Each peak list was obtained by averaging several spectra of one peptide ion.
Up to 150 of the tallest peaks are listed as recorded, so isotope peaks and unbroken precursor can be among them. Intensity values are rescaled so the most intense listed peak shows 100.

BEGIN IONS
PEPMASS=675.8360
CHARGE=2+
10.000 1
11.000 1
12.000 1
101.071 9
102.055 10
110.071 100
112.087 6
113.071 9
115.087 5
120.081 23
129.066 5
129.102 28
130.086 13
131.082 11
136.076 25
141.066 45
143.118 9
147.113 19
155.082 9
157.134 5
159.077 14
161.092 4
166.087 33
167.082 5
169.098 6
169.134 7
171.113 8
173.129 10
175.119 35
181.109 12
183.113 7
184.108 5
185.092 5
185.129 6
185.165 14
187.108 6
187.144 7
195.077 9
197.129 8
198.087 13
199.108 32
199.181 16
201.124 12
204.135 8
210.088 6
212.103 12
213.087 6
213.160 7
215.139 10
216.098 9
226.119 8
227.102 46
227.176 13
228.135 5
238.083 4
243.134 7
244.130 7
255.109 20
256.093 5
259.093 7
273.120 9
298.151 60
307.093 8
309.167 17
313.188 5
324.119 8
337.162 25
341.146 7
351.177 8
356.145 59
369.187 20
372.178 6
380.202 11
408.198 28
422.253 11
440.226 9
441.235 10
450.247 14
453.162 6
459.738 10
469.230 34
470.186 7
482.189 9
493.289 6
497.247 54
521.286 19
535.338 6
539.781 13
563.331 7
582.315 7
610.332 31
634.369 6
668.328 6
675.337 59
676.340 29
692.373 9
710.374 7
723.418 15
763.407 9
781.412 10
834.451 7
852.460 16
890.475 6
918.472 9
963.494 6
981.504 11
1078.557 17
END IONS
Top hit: GTNPEELIGAAHAA
Confidence: 99%
Formula: C57H91N17O21 | Matched intensity: 42% | Protein match: Peroxiredoxin OsmC (osmC, P0C0L2) | Location: 45-58 | Taxon: Escherichia coli | Order not fixed by the main ion series: G1-T2
Explained peaks: 102.055 E immonium, 110.071 H immonium, 131.082 a2+, 141.066 b2-H2O+, 159.077 b2+, 161.092 y2+, 255.109 b3-H2O+, 256.093 b3-NH3+, 273.120 b3+, 298.151 y3+, 313.188 int IGAA, 337.162 int GAAH, 341.146 int NPE, 351.177 y4-H2O+, 356.145 int PEE, 369.187 y4+, 372.178 int EEL, 440.226 y5+, 469.230 int PEEL, 470.186 int NPEE, 482.189 b5-NH3+, 497.247 y6+, 539.781 y11++, 582.315 int PEELI, 610.332 y7+, 723.418 y8+, 834.451 y9-H2O+, 852.460 y9+, 963.494 y10-H2O+, 981.504 y10+, 1078.557 y11+

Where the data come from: Organism(s): Escherichia coli. Fragmentation was done with HCD.